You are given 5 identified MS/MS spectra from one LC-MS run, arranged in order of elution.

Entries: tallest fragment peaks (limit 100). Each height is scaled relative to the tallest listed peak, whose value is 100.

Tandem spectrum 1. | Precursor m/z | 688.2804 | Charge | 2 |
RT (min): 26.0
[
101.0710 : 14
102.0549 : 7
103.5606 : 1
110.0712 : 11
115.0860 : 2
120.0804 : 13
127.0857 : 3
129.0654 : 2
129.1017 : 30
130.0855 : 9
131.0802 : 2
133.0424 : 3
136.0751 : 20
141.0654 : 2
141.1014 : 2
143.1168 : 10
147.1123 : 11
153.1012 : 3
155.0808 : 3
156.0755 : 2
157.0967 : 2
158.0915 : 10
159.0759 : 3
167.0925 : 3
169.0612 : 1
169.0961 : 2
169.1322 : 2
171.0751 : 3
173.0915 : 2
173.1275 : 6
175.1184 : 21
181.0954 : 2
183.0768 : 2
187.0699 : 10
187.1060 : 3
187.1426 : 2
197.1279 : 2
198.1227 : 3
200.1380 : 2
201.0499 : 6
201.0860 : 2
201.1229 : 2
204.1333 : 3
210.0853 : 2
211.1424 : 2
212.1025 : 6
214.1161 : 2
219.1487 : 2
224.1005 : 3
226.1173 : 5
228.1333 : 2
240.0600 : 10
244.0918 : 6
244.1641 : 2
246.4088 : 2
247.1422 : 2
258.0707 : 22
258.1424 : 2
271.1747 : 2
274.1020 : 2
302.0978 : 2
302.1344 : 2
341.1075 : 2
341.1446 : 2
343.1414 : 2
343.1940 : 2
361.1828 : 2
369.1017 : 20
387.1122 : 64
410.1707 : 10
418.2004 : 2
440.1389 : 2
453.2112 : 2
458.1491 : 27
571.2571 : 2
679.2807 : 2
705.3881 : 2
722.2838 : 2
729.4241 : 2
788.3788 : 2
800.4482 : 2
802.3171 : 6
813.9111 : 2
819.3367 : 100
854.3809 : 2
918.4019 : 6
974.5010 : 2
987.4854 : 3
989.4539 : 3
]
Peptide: [+27.9949]-DGGEAVPGC[+57.0215]SGGER, probable
Cleavages seen: 9 of 13
Labelled peaks:
ion	m/z
y(1)+	175.1184
y(3)+	361.1828
y(4)+	418.2004
y(7)+	722.2838
y(8)+	819.3367
y(8)++	410.1707
y(9)+	918.4019
y(10)+	989.4539
b(2)+	201.0499
b(3)+	258.0707
b(4)+	387.1122
b(5)+	458.1491
y(1)-NH3+	158.0915
y(8)-NH3+	802.3171
b(3)-H2O+	240.0600
b(4)-H2O+	369.1017
b(5)-H2O+	440.1389
precursor-H2O++	679.2807
internal PG-CO	127.0857
internal PG	155.0808
internal GE-CO	159.0759
internal GE-H2O	169.0612
internal VP-CO	169.1322
internal EA-CO	173.0915
internal EA-H2O	183.0768
internal GE	187.0699
internal VP	197.1279
internal EA	201.0860
internal GGE	244.0918
E immonium	102.0549
C(cam) immonium	133.0424

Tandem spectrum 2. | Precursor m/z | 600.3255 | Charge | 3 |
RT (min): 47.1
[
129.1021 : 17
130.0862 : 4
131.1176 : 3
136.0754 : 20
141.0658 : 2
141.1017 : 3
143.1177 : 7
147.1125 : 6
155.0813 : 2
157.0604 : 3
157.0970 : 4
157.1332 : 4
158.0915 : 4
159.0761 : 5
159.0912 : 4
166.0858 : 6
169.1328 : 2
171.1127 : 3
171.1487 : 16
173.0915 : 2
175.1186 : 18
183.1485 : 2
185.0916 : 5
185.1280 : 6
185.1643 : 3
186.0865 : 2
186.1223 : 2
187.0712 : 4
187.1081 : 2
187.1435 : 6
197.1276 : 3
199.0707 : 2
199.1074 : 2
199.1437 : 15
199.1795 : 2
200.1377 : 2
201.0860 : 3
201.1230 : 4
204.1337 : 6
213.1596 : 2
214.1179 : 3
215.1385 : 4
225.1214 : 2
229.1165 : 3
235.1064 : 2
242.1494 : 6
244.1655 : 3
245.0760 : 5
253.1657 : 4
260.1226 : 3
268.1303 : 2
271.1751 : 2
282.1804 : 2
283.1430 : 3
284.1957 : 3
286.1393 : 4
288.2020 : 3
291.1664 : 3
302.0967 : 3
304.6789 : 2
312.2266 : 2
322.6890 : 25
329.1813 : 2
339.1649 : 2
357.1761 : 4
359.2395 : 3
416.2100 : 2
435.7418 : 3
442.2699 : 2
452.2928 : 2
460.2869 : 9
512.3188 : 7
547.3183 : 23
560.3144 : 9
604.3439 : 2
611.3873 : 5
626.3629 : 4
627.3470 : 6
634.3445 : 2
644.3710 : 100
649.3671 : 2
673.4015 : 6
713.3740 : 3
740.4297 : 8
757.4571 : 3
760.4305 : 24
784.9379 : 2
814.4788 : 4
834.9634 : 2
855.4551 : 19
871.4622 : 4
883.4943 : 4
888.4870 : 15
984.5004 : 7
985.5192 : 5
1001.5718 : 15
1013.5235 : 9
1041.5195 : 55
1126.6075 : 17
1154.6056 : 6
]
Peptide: IRLEVEDEGIPSTALR as its M+1 isotope, probable
Cleavages seen: 12 of 15
Labelled peaks:
ion	m/z
y(1)+	175.1186
y(2)+	288.2020
y(3)+	359.2395
y(4)+	460.2869
y(5)+	547.3183
y(6)+	644.3710
y(6)++	322.6890
y(7)+	757.4571
y(8)+	814.4788
b(4)+	512.3188
b(5)+	611.3873
b(6)+	740.4297
b(7)+	855.4551
b(8)+	984.5004
b(9)+	1041.5195
b(10)+	1154.6056
y(1)-NH3+	158.0915
y(2)-NH3+	271.1751
y(6)-H2O+	626.3629
y(6)-NH3+	627.3470
b(2)-NH3+	253.1657
a(9)+	1013.5235
a(10)+	1126.6075
internal GI-CO	143.1177
internal TA-H2O	155.0813
internal PS-CO	157.0970
internal AL-CO	157.1332
internal EG-CO	159.0761
internal GI	171.1127
internal TA	173.0915
internal PS	185.0916
internal AL	185.1280
internal EG	187.0712
internal EV-CO	201.1230
internal EV	229.1165
internal ED	245.0760
internal STA	260.1226
internal PST-H2O	268.1303
internal PST	286.1393
internal DEG	302.0967
internal PSTA	357.1761

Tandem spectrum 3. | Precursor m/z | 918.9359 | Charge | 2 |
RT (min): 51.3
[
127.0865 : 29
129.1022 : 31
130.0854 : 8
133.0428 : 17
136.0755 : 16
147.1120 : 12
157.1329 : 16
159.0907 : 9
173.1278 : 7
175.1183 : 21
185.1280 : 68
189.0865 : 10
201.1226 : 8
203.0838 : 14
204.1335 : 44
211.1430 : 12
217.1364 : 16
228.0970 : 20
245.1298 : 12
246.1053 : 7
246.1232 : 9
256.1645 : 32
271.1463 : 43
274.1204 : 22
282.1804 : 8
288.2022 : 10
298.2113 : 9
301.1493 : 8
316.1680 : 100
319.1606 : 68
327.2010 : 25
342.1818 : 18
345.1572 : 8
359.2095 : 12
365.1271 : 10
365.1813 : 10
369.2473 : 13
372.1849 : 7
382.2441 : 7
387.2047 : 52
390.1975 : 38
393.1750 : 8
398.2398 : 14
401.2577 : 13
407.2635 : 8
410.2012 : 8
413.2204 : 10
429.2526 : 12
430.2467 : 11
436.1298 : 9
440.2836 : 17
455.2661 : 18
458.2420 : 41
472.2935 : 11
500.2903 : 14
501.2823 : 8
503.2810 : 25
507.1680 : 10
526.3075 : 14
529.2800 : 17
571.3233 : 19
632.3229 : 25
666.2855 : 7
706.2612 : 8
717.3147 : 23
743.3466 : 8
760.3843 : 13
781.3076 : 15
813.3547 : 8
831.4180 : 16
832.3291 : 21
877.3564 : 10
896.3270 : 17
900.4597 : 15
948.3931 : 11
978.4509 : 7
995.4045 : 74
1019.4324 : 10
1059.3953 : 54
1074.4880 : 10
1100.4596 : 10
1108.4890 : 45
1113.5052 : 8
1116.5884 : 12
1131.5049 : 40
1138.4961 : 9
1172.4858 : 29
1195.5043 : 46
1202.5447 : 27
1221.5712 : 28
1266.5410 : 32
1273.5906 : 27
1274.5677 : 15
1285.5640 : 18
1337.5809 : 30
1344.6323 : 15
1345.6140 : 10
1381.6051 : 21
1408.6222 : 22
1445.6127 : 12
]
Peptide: LAMLAAAGC[+57.0215]M[+15.9949]AQELAN[+0.9840]GK, secure
Cleavages seen: 15 of 17
Labelled peaks:
ion	m/z
y(1)+	147.1120
y(2)+	204.1335
y(3)+	319.1606
y(4)+	390.1975
y(5)+	503.2810
y(6)+	632.3229
y(7)+	760.3843
y(8)+	831.4180
y(9)+	978.4509
y(11)+	1195.5043
y(12)+	1266.5410
y(13)+	1337.5809
y(14)+	1408.6222
b(2)+	185.1280
b(3)+	316.1680
b(4)+	429.2526
b(5)+	500.2903
b(6)+	571.3233
y(1)-H2O+	129.1022
y(1)-NH3+	130.0854
y(3)-H2O+	301.1493
y(4)-H2O+	372.1849
y(10)-CH4SO+	1074.4880
y(11)-CH4SO+	1131.5049
y(12)-CH4SO+	1202.5447
a(2)+	157.1329
a(4)+	401.2577
a(5)+	472.2935
internal LAA	256.1645
internal LAAA	327.2010
internal AMLA	387.2047
internal AGC[+57.0215]M[+15.9949]	436.1298
internal C[+57.0215]M[+15.9949]AQ	507.1680
C(cam) immonium	133.0428

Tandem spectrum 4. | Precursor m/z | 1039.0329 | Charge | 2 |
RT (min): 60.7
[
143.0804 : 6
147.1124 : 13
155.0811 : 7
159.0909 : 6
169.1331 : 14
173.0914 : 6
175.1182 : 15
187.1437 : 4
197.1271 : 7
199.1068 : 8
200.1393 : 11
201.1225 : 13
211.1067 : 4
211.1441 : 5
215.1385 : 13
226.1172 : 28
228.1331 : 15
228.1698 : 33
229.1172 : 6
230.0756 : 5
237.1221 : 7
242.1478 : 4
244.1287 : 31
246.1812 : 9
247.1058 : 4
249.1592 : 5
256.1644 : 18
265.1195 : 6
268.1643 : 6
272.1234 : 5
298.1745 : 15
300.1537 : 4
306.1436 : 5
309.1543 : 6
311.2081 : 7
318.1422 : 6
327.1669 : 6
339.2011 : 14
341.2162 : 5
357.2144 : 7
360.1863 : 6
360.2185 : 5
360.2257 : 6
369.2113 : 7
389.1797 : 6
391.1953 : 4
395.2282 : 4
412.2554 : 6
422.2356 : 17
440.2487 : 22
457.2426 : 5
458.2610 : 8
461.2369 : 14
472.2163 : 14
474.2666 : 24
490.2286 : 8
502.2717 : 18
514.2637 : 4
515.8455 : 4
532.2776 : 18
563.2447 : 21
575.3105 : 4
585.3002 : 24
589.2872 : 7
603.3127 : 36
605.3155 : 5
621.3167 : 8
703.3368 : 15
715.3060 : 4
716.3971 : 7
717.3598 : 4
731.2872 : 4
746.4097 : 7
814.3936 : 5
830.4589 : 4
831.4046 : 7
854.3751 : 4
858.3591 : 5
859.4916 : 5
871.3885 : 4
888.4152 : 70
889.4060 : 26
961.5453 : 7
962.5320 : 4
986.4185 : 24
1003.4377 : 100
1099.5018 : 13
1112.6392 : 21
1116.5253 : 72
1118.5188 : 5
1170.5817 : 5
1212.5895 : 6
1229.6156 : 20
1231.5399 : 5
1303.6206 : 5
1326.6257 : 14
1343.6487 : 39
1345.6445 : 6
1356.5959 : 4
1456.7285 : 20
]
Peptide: AATLTYINLLN[+0.9840]GQNDNNVK, probable
Cleavages seen: 17 of 18
Labelled peaks:
ion	m/z
y(1)+	147.1124
y(2)+	246.1812
y(3)+	360.2257
y(4)+	474.2666
y(5)+	589.2872
y(6)+	703.3368
y(7)+	831.4046
y(8)+	888.4152
y(9)+	1003.4377
y(10)+	1116.5253
y(11)+	1229.6156
y(12)+	1343.6487
y(13)+	1456.7285
b(2)+	143.0804
b(3)+	244.1287
b(4)+	357.2144
b(5)+	458.2610
b(6)+	621.3167
b(9)+	961.5453
y(2)-H2O+	228.1698
y(4)-NH3+	457.2426
y(8)-NH3+	871.3885
y(9)-NH3+	986.4185
y(10)-NH3+	1099.5018
y(11)-NH3+	1212.5895
y(12)-NH3+	1326.6257
b(3)-H2O+	226.1172
b(4)-H2O+	339.2011
b(5)-H2O+	440.2487
b(6)-H2O+	603.3127
b(7)-H2O+	716.3971
internal AT-H2O	155.0811
internal AT	173.0914
internal TL-CO	187.1437
internal TL-H2O	197.1271
internal IN-CO	200.1393
internal LN[+0.9840]-CO	201.1225
internal TL	215.1385
internal IN	228.1331
internal LN[+0.9840]	229.1172
internal ND	230.0756
internal TY-CO	237.1221
internal TY-H2O	247.1058
internal TY	265.1195
internal INL	341.2162
internal YIN	391.1953

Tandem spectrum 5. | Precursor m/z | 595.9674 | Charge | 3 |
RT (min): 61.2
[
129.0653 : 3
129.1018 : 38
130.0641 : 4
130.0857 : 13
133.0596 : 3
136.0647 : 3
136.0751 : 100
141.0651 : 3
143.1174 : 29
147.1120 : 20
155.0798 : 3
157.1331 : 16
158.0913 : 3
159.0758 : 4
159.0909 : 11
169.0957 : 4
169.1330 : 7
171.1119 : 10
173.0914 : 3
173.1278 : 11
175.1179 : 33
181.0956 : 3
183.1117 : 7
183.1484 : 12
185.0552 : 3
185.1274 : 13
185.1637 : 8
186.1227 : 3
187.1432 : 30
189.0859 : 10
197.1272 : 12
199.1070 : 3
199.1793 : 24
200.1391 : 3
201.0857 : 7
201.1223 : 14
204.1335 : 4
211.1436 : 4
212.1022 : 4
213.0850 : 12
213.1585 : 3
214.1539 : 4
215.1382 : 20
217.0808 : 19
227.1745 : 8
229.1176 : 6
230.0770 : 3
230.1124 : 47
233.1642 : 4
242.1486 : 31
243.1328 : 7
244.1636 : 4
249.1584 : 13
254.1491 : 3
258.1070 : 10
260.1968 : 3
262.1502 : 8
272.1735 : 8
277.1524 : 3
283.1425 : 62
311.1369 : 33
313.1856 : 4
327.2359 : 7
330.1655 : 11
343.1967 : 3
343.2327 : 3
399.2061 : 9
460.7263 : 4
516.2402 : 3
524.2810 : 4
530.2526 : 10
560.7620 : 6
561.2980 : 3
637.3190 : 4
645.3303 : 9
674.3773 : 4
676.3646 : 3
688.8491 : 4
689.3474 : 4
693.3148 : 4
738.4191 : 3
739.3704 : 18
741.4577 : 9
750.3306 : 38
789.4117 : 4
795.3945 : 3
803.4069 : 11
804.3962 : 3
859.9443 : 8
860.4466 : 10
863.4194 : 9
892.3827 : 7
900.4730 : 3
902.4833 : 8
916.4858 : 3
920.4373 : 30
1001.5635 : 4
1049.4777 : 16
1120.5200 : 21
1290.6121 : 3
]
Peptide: FYIAGIAEGLGYMHSR as its M+1 isotope, secure
Cleavages seen: 12 of 15
Labelled peaks:
ion	m/z
y(1)+	175.1179
y(2)+	262.1502
y(3)+	399.2061
y(4)+	530.2526
y(5)+	693.3148
y(6)+	750.3306
y(7)+	863.4194
y(8)+	920.4373
y(8)++	460.7263
y(9)+	1049.4777
y(10)+	1120.5200
y(10)++	560.7620
y(12)+	1290.6121
b(2)+	311.1369
y(1)-NH3+	158.0913
y(9)-H2O++	516.2402
a(2)+	283.1425
internal IAG	242.1486
internal AEG	258.1070
internal AGIA	313.1856
Y immonium	136.0751

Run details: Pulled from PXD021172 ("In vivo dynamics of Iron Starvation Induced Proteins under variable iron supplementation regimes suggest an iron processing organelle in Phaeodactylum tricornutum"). Material from Phaeodactylum tricornutum was analysed. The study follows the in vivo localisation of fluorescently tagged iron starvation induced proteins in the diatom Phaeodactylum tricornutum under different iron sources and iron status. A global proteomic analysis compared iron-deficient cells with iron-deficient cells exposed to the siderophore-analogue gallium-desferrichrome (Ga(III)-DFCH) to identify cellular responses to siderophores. Conditions of this sample: material: cells. The enzyme used for digestion was trypsin. Acquisition was done on Q Exactive Plus.